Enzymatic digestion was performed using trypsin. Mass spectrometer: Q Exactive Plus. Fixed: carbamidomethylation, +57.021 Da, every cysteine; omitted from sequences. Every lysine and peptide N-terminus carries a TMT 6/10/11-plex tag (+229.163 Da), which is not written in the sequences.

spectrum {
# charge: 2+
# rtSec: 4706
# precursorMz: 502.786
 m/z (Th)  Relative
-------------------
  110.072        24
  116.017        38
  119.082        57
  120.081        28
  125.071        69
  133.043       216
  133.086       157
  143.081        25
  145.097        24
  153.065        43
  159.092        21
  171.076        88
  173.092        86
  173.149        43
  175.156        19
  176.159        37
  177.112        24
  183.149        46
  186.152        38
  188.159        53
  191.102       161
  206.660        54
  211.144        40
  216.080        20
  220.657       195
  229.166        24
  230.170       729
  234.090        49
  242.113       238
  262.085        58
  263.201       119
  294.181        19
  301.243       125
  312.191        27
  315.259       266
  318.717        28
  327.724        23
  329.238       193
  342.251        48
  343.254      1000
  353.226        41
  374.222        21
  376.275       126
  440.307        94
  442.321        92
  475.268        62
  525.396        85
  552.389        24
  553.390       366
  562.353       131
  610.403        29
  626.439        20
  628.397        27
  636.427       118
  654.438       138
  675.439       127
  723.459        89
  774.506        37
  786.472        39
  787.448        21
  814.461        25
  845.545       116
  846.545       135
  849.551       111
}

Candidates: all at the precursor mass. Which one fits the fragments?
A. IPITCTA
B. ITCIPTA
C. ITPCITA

A, peptide IPITCTA.

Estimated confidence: good
Fragment ions:
  191.102 y2
  343.254 b1
  440.307 b2
  553.390 b3
  654.438 b4
  814.461 b5
  173.092 y2-H2O
  636.427 b4-H2O
  315.259 a1
  525.396 a3
  626.439 a4
  786.472 a5
  294.181 int PIT-H2O
  312.191 int PIT
  133.043 immonium C(cam)
  230.170 tag ion